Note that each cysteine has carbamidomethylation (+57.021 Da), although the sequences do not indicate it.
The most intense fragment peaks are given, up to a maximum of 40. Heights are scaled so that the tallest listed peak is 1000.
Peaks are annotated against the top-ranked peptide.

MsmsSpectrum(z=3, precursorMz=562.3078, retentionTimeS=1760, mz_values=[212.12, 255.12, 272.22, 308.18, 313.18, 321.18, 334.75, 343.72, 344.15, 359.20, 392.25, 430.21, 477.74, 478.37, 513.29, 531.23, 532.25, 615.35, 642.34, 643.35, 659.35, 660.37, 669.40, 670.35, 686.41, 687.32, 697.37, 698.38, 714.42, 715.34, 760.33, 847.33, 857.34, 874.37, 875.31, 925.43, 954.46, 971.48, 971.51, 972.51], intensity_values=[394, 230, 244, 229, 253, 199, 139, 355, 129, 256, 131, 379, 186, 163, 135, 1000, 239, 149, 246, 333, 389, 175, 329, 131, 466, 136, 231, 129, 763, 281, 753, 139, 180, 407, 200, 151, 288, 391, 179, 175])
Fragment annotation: y2 +PR 272.22, y3 +S 359.20, y4 +A 430.21, y5 +T 531.23, y6 +Q 659.35, y7 +T 760.33, y8 +N 874.37, y9 +P 971.48, b5 643.35, b6 +A 714.42, b8 +PN 925.43, y2-NH3 255.12, y6-NH3 642.34, y9-NH3 954.46, b6-NH3 697.37, a5 615.35, a6 686.41, y5 13C 532.25, y6 13C 660.37, b6-NH3 13C 698.38, b6 13C 715.34, y8 13C 875.31
Proposed peptides:
* [+43.0058]-RKTTLAPNTQTASPR [moderate, 75%]
Precursor neutral mass: 1683.902 Da

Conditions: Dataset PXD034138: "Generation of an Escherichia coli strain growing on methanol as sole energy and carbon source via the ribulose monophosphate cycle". The sample was sourced from Escherichia coli. Conditions of this sample: material: cells. The peptides come from proteins digested with trypsin. The peptides were measured on Orbitrap Fusion Lumos. MS2 resolution: low (0.5 m/z tolerance).